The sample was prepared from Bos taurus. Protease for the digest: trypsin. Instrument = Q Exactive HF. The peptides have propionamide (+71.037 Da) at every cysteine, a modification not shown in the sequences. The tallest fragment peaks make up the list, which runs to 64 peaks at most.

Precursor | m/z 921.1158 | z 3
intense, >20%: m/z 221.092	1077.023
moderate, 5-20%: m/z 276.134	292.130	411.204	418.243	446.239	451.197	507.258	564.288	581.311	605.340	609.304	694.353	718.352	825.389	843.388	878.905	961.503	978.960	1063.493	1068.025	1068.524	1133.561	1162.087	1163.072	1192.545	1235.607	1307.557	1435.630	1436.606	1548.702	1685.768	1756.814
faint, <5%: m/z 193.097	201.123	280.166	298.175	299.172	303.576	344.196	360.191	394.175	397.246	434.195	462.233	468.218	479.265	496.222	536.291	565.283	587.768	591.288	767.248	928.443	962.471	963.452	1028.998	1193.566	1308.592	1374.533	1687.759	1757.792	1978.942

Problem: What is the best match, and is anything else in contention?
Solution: YGAFGLPVTVAHLQDETHMLFGSDR (0.99)

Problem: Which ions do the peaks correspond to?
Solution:
y4: 434.195
y6: 694.353
y7: 825.389
y9: 1063.493
y10: 1192.545
y11: 1307.557
y12: 1435.630
y13: 1548.702
y14: 1685.768
y14 2+: 843.388
y15: 1756.814
y15 2+: 878.905
y16 2+: 928.443
y17 2+: 978.960
y19 2+: 1077.023
y20 2+: 1133.561
y21 2+: 1162.087
y22 2+: 1235.607
b2: 221.092
b3: 292.130
b5: 496.222
b6: 609.304
y10-H2O 2+: 587.768
y19-H2O 2+: 1068.025
y19-NH3 2+: 1068.524
b6-H2O: 591.288
a2: 193.097
a6: 581.311
int. VT: 201.123
int. GAF: 276.134
int. PVT-H2O: 280.166
int. PVT: 298.175
int. PVTV: 397.246
int. PVTVAH: 605.340

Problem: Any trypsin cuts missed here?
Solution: Missed cleavages: none.

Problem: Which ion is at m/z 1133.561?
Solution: That's y20 2+ at m/z 1133.561, in other words the last 20 residues (LPVTVAHLQDETHMLFGSDR), charge 2+.